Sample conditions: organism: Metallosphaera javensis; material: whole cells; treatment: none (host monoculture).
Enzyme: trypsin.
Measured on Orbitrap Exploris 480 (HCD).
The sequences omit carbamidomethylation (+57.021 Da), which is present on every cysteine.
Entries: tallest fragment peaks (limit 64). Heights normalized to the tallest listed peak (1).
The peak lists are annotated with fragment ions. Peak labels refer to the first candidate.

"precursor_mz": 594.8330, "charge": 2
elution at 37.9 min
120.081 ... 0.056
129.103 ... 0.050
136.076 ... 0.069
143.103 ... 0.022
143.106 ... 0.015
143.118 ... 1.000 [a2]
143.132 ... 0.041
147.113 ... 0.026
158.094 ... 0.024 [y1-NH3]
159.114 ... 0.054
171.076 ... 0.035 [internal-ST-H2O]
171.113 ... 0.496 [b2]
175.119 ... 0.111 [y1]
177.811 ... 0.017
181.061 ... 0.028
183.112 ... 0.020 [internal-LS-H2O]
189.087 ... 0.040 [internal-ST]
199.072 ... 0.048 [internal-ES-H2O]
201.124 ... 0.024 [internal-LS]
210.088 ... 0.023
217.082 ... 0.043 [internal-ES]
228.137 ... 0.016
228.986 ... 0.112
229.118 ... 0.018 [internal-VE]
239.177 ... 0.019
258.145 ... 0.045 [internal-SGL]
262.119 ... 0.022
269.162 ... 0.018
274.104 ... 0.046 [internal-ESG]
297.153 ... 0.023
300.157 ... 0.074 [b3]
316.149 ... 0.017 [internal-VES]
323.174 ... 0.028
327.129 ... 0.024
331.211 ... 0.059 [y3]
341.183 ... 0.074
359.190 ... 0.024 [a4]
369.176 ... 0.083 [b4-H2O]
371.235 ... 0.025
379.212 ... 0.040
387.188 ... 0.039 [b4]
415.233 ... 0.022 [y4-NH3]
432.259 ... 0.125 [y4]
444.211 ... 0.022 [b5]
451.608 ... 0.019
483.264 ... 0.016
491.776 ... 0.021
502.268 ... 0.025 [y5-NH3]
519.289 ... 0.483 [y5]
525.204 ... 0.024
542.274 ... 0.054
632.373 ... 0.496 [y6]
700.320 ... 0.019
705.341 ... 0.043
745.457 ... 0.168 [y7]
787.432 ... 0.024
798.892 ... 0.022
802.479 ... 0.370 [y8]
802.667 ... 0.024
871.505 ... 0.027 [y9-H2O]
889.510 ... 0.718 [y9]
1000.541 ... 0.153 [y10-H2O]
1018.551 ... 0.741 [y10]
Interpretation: AVESGLLSTGVR 0.99
Modifications: none
Chemical formula: C50H89N15O18
Matched intensity: 84%
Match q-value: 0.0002
Order not shown by the fragments: A1-V2, G10-V11
Likely also present: GNHESPLTNEYYGFR [z=3] - y3 at 379.212, b5 at 525.204, y4 at 542.274, y5 at 705.341